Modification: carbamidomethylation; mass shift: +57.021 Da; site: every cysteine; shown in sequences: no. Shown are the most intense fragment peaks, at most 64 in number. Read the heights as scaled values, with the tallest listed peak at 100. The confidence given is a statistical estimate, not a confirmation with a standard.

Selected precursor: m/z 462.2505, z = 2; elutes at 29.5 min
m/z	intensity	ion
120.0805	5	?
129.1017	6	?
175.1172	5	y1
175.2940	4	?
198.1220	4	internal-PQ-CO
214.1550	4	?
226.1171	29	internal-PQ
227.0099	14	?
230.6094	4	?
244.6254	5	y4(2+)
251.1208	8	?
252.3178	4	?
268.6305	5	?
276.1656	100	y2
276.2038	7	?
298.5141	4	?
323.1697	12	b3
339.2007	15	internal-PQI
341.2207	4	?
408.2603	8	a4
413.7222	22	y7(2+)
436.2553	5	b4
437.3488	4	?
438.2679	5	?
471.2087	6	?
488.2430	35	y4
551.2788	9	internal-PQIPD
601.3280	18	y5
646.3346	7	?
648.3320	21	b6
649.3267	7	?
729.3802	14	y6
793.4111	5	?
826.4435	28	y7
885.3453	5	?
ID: PPQIPDTR (99%)
Modifications: none | Elemental formula: C40H66N12O13 | Intensity explained: 75% | Backbone bonds with an ion: 6 of 7 | Protein's organism: Homo sapiens | Measured neutral mass: 922.486 Da

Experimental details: This sample is of Homo sapiens origin. Sample details: treatment: bait: KAT6A-TIF2 fusion. The proteins had been digested by trypsin. Acquired on Orbitrap Exploris 480 with HCD.